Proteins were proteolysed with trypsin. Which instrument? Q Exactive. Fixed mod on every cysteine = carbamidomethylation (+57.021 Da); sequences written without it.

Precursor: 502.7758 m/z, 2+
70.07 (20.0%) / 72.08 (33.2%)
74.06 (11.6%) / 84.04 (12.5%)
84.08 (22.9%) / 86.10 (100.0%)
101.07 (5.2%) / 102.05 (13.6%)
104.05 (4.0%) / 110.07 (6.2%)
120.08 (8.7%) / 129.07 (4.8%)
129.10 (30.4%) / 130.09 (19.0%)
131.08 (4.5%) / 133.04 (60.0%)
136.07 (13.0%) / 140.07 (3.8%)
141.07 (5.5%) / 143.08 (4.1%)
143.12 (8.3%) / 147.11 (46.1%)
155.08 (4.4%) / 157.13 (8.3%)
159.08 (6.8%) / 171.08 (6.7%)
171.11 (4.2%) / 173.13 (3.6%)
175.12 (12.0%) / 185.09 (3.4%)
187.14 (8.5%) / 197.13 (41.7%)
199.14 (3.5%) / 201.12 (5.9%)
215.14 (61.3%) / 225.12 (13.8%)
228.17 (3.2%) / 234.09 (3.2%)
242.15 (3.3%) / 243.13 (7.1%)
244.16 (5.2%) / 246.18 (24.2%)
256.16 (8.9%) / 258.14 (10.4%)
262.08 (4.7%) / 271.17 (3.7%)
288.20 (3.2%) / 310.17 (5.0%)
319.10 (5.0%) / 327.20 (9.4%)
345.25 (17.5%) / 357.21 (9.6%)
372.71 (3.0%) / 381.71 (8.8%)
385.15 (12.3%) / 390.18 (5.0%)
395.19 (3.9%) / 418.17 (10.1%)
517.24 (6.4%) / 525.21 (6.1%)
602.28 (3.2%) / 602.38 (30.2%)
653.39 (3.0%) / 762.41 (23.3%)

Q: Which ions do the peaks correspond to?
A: imm V = 72.08, imm T = 74.06, imm E-H2O = 84.04, imm K-NH3 = 84.08, imm L/I = 86.10, a1 = 102.05, y1-H2O = 129.10, y1-NH3 = 130.09, int. TG-CO = 131.08, imm C(cam) = 133.04, int. TG-H2O = 141.07, y1 = 147.11, int. TG = 159.08, int. VV = 199.14, a2 = 215.14, b2-H2O = 225.12, y2-H2O = 228.17, int. CT-CO = 234.09, b2 = 243.13, y2 = 246.18, int. GVV = 256.16, int. TGV = 258.14, int. CT = 262.08, int. CTG = 319.10, y3 = 345.25, int. TGVV = 357.21, y7-H2O^2 = 372.71, y7^2 = 381.71, b3-H2O = 385.15, int. CTGV = 418.17, y6 = 602.38, y7 = 762.41

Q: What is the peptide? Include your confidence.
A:
1) ELCTGVVVK [99%]

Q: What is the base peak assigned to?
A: The ion imm L/I gives the peak at m/z 86.10; it corresponds to the immonium ion of leucine or isoleucine.

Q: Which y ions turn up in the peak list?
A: y1, y2, y3, y6 and y7.